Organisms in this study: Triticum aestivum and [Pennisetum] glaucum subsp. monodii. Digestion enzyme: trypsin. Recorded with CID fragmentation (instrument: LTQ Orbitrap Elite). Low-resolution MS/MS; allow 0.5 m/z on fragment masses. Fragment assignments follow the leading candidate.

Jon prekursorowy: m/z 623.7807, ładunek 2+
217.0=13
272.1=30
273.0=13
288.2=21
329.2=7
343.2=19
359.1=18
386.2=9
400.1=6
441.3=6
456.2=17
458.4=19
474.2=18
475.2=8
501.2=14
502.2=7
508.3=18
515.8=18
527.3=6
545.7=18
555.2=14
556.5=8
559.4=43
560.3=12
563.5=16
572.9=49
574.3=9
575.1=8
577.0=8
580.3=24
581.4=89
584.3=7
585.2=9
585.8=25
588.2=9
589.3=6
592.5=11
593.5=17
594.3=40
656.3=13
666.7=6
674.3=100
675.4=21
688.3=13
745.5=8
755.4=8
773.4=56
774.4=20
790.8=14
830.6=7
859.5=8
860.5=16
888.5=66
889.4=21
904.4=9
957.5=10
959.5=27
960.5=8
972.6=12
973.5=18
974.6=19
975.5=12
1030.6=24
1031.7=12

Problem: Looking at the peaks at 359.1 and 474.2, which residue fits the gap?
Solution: Difference 115.1, in line with aspartate (D) (residue mass 115.0).

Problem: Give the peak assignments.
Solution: 272.1 is y2 +PR; 343.2 is y3 +A; 458.4 is y4 +D; 559.4 is y5 +T; 674.3 is y6 +D; 773.4 is y7 +V; 888.5 is y8 +D; 959.5 is y9 +A; 1030.6 is y10 +A; 515.8 is y10^2; 217.0 is b2 +TD; 288.2 is b3 +A; 359.1 is b4 +A; 474.2 is b5 +D; 688.3 is b7 +VD; 904.4 is b9 +TD; 441.3 is y4-NH3; 656.3 is y6-H2O; 755.4 is y7-H2O; 456.2 is b5-H2O; 555.2 is b6-H2O; 957.5 is b10-H2O; 475.2 is b5+i; 560.3 is y5+i; 675.4 is y6+i; 774.4 is y7+i; 889.4 is y8+i; 960.5 is y9+i; 1031.7 is y10+i

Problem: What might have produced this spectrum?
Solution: TDAADVDTDAPR 99%